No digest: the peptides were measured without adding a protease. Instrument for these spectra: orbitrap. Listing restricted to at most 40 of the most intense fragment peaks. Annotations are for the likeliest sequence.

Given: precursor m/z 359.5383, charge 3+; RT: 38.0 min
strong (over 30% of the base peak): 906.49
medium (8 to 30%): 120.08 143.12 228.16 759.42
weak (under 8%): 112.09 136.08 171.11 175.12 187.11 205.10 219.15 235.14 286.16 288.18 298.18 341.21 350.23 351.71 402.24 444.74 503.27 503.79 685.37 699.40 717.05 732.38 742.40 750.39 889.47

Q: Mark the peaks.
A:
175.12,y1
402.24,y4
351.71,y7(2+)
759.42,y8
906.49,y9
171.11,b2
732.38,b8
685.37,y7-NH3
742.40,y8-NH3
889.47,y9-NH3
444.74,y9-H2O(2+)
143.12,a2
205.10,int(FG)
112.09,imm. R-NH3
120.08,imm. F

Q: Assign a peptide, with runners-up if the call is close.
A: AVFGGSRGIGR
Est. probability: 99%

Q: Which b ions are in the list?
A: b2 and b8.

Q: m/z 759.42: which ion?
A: m/z 759.42 is assigned as y8, that is, the last 8 residues (GGSRGIGR), charge 1+.

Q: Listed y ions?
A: y1, y4, y7, y8 and y9.

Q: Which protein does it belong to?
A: 3-oxoacyl-[acyl-carrier-protein] reductase (CBR4, Q8N4T8), residues 6 to 16.